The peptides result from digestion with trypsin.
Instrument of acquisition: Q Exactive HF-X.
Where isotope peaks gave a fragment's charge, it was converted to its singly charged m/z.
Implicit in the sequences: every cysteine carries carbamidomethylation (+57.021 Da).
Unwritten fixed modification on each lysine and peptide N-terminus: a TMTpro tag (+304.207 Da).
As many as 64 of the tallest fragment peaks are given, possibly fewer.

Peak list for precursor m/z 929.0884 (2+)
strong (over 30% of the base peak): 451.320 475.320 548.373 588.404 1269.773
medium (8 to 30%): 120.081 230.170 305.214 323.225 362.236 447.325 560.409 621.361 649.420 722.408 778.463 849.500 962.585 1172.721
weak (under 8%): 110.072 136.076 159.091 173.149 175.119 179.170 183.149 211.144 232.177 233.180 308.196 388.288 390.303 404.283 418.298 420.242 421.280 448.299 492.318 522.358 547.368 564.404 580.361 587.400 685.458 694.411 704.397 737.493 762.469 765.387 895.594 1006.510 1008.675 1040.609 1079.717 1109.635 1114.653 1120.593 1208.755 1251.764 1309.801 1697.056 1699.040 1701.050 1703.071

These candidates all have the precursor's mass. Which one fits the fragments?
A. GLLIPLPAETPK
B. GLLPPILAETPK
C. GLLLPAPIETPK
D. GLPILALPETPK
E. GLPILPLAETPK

B = GLLPPILAETPK.

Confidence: very strong, 99%
Peak identities: b3 (588.404); y9 (1269.773); y2 (548.373); b2 (475.320); y1 (451.320); y3 (649.420); intact tag (305.214); a3 (560.409); b1 (362.236); y5 (849.500); a2 (447.325); y6 (962.585); internal PPILAE (621.361); y4 (778.463); y8 (1172.721); b9 (1208.755); y9-H2O (1251.764); b6 (895.594); internal LLPP (421.280); internal LPP (308.196); internal PPILA (492.318); b7 (1008.675); b4 (685.458); b10 (1309.801); b8 (1079.717); internal LP (211.144); internal LP-CO (183.149)